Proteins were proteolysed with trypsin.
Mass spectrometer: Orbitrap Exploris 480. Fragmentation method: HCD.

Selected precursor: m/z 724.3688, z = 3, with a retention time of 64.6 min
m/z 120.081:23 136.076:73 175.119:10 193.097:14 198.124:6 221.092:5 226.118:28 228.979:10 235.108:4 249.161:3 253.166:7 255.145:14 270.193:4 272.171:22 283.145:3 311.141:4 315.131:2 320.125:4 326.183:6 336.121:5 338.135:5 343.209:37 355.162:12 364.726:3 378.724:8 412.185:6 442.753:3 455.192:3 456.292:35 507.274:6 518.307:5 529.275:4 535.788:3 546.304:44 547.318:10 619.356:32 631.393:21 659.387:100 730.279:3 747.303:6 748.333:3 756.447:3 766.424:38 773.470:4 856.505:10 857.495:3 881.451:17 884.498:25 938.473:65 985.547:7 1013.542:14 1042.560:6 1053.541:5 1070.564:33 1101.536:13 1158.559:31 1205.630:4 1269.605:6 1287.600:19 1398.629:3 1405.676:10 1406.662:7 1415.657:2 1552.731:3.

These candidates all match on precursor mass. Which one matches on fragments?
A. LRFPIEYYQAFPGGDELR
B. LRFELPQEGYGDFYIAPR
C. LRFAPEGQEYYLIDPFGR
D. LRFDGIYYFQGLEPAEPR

B, sequence LRFELPQEGYGDFYIAPR.

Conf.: 99%
Peak labels: 120.081 is Imm-F; 136.076 is Imm-Y; 175.119 is y1; 193.097 is internal GY-CO; 198.124 is internal PQ-CO; 221.092 is internal GY; 226.118 is internal PQ; 253.166 is b2-NH3; 255.145 is y2-NH3; 270.193 is b2; 272.171 is y2; 283.145 is internal FY-CO; 311.141 is internal FY; 315.131 is internal QEG; 320.125 is internal GDF; 326.183 is y3-NH3; 336.121 is internal YGD; 343.209 is y3; 355.162 is internal PQE; 378.724 is b6^2; 412.185 is internal PQEG; 442.753 is b7^2; 456.292 is y4; 507.274 is b8^2; 518.307 is a4; 529.275 is b4-NH3; 535.788 is b9^2; 546.304 is b4; 619.356 is y5; 631.393 is a5; 659.387 is b5; 756.447 is b6; 766.424 is y6; 856.505 is a7; 881.451 is y7; 884.498 is b7; 938.473 is y8; 985.547 is a8; 1013.542 is b8; 1053.541 is b9-NH3; 1070.564 is b9; 1101.536 is y9; 1158.559 is y10; 1287.600 is y11; 1398.629 is y12-NH3; 1405.676 is b12; 1415.657 is y12; 1552.731 is b13